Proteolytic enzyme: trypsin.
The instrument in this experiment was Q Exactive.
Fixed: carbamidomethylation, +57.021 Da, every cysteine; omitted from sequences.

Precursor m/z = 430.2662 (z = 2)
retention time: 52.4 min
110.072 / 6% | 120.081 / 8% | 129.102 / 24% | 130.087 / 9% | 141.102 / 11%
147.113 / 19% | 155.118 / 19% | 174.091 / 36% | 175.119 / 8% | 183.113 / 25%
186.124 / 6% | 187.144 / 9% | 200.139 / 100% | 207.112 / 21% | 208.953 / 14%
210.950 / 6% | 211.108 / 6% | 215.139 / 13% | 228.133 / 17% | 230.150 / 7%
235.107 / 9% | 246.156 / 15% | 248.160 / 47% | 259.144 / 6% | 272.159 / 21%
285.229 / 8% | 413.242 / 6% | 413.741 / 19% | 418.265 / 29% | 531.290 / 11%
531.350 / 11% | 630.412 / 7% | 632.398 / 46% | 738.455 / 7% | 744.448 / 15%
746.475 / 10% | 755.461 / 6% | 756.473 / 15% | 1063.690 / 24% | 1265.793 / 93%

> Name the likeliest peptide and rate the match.
- NLTLGITK: confident, 99%

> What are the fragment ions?
147.11 = y1, 248.16 = y2, 418.27 = y4, 531.35 = y5, 632.40 = y6, 228.13 = b2, 129.10 = y1-H2O, 130.09 = y1-NH3, 230.15 = y2-H2O, 211.11 = b2-NH3, 200.14 = a2, 272.16 = int(TLG)

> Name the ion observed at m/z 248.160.
m/z 248.160 represents y2, namely the last 2 residues (TK), charge 1+.

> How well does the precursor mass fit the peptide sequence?
The mass error is +0.4 ppm, as the calculated m/z is 430.2660.